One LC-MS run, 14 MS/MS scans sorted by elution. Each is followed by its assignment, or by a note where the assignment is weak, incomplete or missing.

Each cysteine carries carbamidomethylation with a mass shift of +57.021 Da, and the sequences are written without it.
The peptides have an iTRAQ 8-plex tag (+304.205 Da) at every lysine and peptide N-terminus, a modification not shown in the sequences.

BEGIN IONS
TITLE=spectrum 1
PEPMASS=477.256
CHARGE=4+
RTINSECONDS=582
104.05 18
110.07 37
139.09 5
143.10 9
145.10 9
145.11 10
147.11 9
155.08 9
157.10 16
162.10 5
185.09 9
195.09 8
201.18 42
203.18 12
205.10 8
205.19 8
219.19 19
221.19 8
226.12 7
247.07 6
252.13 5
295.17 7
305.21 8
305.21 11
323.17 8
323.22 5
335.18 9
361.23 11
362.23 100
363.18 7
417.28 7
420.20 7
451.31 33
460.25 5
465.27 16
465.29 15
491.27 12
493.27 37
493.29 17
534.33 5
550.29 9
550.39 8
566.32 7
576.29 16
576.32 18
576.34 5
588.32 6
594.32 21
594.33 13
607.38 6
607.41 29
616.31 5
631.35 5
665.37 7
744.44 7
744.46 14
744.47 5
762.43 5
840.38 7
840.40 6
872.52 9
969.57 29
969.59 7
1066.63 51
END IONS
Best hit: GMTMDPPGAHGVK
Estimated probability: 0.99
Ions assigned: 104.05: immonium M | 110.07: immonium H | 155.08: internal PG | 157.10: internal GV | 195.09: internal HG | 226.12: internal PGA | 247.07: internal MD | 252.13: internal PPG | 305.21: whole tag | 323.17: internal PPGA | 362.23: b1 | 363.18: internal PGAH | 420.20: internal PGAHG | 451.31: y1 | 465.29: a2 | 493.27: b2 | 550.39: y2 | 566.32: a3 | 576.32: b3-H2O | 594.32: b3 | 607.41: y3 | 744.47: y4 | 840.38: b5 | 872.52: y6 | 969.57: y7 | 1066.63: y8

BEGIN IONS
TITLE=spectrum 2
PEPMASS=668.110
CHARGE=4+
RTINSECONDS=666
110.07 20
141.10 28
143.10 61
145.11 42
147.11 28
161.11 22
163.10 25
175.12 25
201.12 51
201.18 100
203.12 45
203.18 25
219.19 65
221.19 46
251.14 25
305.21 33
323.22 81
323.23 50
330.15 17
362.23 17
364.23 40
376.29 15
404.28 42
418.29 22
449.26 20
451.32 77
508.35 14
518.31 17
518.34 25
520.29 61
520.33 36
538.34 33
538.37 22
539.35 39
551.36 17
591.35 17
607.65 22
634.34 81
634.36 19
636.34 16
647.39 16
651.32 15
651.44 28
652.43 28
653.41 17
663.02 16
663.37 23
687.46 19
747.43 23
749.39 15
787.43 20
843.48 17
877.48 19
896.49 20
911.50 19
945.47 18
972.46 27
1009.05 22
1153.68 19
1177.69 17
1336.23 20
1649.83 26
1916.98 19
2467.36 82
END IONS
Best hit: not identified

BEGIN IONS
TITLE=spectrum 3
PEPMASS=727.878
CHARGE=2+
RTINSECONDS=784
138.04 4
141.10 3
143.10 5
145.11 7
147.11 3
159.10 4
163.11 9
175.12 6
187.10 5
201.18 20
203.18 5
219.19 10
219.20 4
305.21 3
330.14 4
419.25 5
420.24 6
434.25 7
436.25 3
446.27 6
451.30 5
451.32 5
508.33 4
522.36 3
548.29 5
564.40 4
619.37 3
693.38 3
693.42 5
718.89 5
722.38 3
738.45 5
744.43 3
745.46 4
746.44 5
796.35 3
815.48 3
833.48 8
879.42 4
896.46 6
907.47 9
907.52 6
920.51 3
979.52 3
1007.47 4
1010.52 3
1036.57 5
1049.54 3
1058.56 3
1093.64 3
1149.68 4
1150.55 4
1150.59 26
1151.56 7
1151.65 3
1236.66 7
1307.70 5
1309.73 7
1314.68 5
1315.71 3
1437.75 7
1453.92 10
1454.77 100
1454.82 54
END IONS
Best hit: NEYGQIIGTR
Estimated probability: 0.90
Ions assigned: 175.12: y1 | 305.21: whole tag | 419.25: b1 | 446.27: y4 | 548.29: b2 | 693.38: b3-H2O | 718.89: prec-H2O^2 | 744.43: y7 | 879.42: b5-NH3 | 896.46: b5 | 907.52: y8 | 1036.57: y9

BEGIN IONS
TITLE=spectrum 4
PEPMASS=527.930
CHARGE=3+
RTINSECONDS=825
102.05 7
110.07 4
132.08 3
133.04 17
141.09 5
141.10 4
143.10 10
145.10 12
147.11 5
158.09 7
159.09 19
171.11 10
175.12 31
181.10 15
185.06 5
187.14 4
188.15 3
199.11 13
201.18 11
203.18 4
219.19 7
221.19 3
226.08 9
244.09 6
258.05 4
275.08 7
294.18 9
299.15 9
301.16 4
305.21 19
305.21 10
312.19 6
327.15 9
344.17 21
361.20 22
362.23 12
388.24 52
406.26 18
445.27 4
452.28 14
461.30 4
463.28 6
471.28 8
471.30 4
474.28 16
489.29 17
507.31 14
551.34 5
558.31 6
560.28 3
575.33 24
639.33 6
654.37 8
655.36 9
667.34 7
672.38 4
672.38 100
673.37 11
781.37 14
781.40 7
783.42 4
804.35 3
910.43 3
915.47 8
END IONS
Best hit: TTCNEPTIWR
Estimated probability: 0.99
Ions assigned: 102.05: immonium E | 133.04: immonium C(cam) | 158.09: y1-NH3 | 159.09: immonium W | 171.11: internal PT-CO | 175.12: y1 | 181.10: y2^2 | 199.11: internal PT | 226.08: internal NE-H2O | 244.09: internal NE | 275.08: internal CN | 294.18: internal PTI-H2O | 305.21: whole tag | 312.19: internal PTI | 344.17: y2-NH3 | 361.20: y2 | 406.26: b1 | 474.28: y3 | 489.29: b2-H2O | 507.31: b2 | 558.31: y4-NH3 | 575.33: y4 | 639.33: a3 | 654.37: y5-H2O | 655.36: y5-NH3 | 667.34: b3 | 672.38: y5 | 781.37: b4 | 783.42: y6-H2O | 910.43: b5 | 915.47: y7

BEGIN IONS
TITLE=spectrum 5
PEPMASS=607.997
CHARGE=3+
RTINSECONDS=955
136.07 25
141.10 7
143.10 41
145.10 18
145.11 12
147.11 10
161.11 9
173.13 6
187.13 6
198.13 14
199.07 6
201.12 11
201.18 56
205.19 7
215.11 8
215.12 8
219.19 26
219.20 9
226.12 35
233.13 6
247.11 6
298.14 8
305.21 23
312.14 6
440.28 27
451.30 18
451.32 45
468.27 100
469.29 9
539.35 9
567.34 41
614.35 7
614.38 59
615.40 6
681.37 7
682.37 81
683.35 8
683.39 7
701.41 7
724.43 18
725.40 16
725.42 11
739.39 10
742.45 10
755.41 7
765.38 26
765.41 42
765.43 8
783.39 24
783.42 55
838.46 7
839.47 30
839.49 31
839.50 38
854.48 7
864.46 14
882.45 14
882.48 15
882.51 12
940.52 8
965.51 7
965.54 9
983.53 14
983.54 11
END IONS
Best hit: YVDTVTPQYK
Estimated probability: 0.99
Ions assigned: 136.07: immonium Y | 173.13: internal TV-CO | 198.13: internal PQ-CO | 201.12: internal TV | 226.12: internal PQ | 305.21: whole tag | 440.28: a1 | 451.32: y1 | 468.27: b1 | 539.35: a2 | 567.34: b2 | 614.38: y2 | 682.37: b3 | 724.43: y3-H2O | 725.42: y3-NH3 | 742.45: y3 | 765.41: b4-H2O | 783.42: b4 | 839.49: y4 | 854.48: a5 | 864.46: b5-H2O | 882.48: b5 | 940.52: y5 | 965.54: b6-H2O | 983.54: b6

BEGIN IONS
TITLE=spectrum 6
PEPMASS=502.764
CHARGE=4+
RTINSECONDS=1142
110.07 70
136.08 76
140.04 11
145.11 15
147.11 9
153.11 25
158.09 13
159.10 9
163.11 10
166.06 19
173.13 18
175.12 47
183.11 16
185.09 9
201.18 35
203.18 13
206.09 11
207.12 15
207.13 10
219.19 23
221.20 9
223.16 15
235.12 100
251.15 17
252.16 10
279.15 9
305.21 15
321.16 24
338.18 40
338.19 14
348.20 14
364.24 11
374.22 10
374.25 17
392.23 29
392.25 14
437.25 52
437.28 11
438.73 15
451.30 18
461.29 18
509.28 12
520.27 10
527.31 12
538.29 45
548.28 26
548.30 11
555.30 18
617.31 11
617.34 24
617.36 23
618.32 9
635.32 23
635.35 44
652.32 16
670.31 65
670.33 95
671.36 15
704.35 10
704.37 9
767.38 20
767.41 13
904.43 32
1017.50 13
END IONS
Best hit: SYDPHLIQDPTVYR
Estimated probability: 0.99
Ions assigned: 110.07: immonium H | 136.08: immonium Y | 158.09: y1-NH3 | 175.12: y1 | 207.12: internal PH-CO | 223.16: internal HL-CO | 235.12: internal PH | 251.15: internal HL | 305.21: whole tag | 321.16: y2-NH3 | 338.18: y2 | 348.20: internal PHL | 364.24: a1 | 392.25: b1 | 437.25: y3 | 461.29: internal PHLI | 509.28: b6^2 | 520.27: y4-H2O | 527.31: a2 | 538.29: y4 | 555.30: b2 | 617.34: y5-H2O | 618.32: y5-NH3 | 635.35: y5 | 652.32: b3-H2O | 670.33: b3 | 704.37: internal PHLIQD | 767.38: b4 | 904.43: b5 | 1017.50: b6

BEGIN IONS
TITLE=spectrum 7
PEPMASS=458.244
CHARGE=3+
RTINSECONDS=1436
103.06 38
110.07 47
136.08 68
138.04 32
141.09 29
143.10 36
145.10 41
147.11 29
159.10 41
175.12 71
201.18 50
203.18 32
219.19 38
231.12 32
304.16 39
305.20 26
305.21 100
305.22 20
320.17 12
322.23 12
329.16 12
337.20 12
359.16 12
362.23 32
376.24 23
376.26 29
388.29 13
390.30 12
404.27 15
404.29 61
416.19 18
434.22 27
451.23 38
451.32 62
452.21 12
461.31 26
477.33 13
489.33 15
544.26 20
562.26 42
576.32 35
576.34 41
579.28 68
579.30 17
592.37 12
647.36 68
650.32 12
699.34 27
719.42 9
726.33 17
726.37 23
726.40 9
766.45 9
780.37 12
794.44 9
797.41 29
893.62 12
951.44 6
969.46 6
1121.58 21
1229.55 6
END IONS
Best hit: VGDAFQFER
Estimated probability: 0.99
Ions assigned: 175.12: y1 | 304.16: y2 | 305.21: whole tag | 404.29: b1 | 434.22: y3-NH3 | 451.23: y3 | 461.31: b2 | 562.26: y4-NH3 | 576.32: b3 | 579.28: y4 | 647.36: b4 | 726.37: y5 | 766.45: a5 | 780.37: y6-NH3 | 794.44: b5 | 797.41: y6 | 951.44: y8-H2O | 969.46: y8

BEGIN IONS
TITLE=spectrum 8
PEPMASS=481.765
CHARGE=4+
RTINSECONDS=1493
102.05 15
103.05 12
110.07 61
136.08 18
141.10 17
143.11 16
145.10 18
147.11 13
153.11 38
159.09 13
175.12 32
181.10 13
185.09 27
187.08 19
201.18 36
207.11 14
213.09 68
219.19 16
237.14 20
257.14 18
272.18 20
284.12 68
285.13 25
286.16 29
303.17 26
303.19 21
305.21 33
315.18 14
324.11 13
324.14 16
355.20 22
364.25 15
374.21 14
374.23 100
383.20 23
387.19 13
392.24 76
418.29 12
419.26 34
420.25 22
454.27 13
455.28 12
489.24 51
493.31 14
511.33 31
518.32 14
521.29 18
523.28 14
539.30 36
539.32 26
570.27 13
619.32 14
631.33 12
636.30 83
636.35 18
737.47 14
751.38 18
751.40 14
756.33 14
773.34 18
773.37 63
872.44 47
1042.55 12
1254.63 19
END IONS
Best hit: IDTPTELVDLNHPR
Estimated probability: 0.90
Ions assigned: 102.05: immonium E | 110.07: immonium H | 175.12: y1 | 305.21: whole tag | 418.29: b1 | 523.28: y4 | 619.32: y5-NH3 | 636.35: y5 | 751.38: y6
Probably mixed in: SFEPDAVVHFGEQR [z=4] - 303.17: y2 | 489.24: y4 | 636.30: y5 | 773.37: y6 | 872.44: y7

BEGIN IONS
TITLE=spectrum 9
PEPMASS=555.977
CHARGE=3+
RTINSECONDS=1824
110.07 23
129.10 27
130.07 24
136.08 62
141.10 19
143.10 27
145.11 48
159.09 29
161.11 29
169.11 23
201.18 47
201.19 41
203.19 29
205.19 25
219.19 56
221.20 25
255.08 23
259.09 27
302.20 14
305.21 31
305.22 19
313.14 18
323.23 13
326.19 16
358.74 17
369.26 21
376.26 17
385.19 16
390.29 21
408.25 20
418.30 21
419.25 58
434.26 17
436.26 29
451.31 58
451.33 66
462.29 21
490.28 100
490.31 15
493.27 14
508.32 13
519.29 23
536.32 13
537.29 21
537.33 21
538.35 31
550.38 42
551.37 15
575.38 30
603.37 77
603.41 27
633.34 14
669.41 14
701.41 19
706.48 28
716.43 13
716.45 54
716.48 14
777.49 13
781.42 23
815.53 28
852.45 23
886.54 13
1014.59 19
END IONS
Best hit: IGQSFQYSK
Estimated probability: 0.75
Ions assigned: 136.08: immonium Y | 390.29: a1 | 418.30: b1 | 451.33: y1 | 538.35: y2 | 575.38: a3 | 603.37: b3 | 701.41: y3

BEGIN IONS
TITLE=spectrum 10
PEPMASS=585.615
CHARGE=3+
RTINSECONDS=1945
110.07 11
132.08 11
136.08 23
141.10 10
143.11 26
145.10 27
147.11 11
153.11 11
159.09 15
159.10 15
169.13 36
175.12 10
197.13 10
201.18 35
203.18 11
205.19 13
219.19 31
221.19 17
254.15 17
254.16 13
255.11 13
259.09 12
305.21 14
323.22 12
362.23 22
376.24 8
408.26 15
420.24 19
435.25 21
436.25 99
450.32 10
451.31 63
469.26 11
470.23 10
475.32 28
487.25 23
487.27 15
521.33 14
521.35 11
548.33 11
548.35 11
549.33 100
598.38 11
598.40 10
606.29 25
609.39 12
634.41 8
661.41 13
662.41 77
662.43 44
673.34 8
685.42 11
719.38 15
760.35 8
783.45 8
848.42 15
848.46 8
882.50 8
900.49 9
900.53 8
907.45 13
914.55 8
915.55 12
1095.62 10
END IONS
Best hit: DEGLEFSWPTNR
Estimated probability: 0.90
Ions assigned: 159.09: immonium W | 175.12: y1 | 305.21: whole tag | 420.24: b1 | 469.26: y4-H2O | 470.23: y4-NH3 | 487.27: y4 | 606.29: b3 | 673.34: y5 | 719.38: b4 | 760.35: y6 | 848.42: b5 | 907.45: y7

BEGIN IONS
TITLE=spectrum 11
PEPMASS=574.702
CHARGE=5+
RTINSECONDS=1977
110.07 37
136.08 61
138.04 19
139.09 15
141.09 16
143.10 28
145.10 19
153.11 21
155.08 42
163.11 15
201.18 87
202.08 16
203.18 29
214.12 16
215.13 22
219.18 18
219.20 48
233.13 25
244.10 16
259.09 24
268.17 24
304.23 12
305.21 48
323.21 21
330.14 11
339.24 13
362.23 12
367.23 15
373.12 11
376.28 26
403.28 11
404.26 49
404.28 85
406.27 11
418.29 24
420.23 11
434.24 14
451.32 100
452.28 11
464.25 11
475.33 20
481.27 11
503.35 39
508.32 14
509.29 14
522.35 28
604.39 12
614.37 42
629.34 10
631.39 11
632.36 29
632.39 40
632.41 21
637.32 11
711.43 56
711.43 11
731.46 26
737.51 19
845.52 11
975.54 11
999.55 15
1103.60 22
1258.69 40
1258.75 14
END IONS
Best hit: VVEVNEELNSSPGLVNSSPYK
Estimated probability: 0.99
Ions assigned: 136.08: immonium Y | 268.17: internal PGL | 305.21: whole tag | 367.23: internal PGLV | 376.28: a1 | 404.28: b1 | 434.24: y5-H2O^2 | 451.32: y1 | 481.27: internal PGLVN | 503.35: b2 | 604.39: a3 | 614.37: y2 | 632.39: b3 | 711.43: y3 | 731.46: b4 | 999.55: y6 | 1103.60: b7

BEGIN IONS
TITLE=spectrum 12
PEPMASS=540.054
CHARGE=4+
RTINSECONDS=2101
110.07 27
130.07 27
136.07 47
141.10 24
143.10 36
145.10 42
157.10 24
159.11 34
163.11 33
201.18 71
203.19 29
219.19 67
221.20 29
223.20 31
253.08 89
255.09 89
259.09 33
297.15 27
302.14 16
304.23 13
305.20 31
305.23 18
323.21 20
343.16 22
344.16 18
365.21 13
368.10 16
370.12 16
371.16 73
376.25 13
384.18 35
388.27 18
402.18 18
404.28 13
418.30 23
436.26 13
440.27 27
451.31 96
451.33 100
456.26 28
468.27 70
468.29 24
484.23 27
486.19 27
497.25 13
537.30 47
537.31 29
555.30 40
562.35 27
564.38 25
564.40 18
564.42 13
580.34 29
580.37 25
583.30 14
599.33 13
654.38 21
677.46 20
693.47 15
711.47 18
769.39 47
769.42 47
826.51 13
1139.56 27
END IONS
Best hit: YSVDPSGEILVLEK
Estimated probability: 0.99
Ions assigned: 136.07: immonium Y | 302.14: internal SVD | 371.16: internal PSGE | 440.27: a1 | 451.31: y1 | 468.27: b1 | 484.23: internal PSGEI | 537.30: b2-H2O | 555.30: b2 | 562.35: y2-H2O | 580.37: y2 | 654.38: b3 | 693.47: y3 | 769.39: b4 | 1139.56: b8

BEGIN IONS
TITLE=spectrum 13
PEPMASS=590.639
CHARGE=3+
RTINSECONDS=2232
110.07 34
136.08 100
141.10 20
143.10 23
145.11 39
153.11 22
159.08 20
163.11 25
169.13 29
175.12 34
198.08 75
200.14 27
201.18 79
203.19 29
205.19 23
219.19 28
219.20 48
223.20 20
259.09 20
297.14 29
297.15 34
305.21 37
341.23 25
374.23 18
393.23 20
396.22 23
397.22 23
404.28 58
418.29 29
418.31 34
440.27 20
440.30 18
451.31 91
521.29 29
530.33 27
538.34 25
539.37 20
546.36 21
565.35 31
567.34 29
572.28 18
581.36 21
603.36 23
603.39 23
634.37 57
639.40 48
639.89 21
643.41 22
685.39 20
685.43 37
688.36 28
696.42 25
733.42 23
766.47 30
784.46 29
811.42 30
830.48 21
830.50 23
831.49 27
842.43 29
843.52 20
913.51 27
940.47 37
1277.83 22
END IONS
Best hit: VYEDEPVLQAFR
Estimated probability: 0.99
Ions assigned: 136.08: immonium Y | 175.12: y1 | 305.21: whole tag | 393.23: y3 | 404.28: b1 | 521.29: y4 | 539.37: a2 | 567.34: b2 | 634.37: y5 | 733.42: y6 | 811.42: b4 | 830.48: y7 | 940.47: b5

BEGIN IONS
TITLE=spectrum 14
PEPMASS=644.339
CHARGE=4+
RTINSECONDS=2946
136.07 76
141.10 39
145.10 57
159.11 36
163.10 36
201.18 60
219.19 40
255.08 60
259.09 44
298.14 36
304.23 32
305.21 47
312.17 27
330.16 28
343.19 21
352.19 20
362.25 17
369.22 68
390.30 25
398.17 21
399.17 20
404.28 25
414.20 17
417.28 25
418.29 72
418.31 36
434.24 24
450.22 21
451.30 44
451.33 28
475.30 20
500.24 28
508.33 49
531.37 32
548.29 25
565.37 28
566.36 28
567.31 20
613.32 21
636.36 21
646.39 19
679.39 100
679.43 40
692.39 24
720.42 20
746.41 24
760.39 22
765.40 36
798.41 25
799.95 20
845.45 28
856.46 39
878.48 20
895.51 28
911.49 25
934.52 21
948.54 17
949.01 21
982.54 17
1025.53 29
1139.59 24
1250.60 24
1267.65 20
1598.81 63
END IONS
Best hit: LFNPSLSQVQNFLEQRPPR
Estimated probability: 0.45
Also possible: LFNPSISQVQNFLEQRPPR 0.45
Ions assigned for the leading candidate: 305.21: whole tag | 352.19: y3-NH3 | 369.22: y3 | 390.30: a1 | 418.29: b1 | 565.37: b2 | 636.36: y5-NH3 | 679.39: b3 | 692.39: y11^2 | 765.40: y6-NH3 | 799.95: y13^2 | 845.45: b5-H2O | 856.46: y14^2 | 878.48: y7-NH3 | 895.51: y7 | 948.54: y16^2 | 1025.53: y8-NH3 | 1139.59: y9-NH3 | 1267.65: y10-NH3 | 1598.81: y13

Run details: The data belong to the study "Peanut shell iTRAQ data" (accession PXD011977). Taxonomy: Arachis hypogaea. The proteins were cleaved with trypsin. MS used: TripleTOF 5600.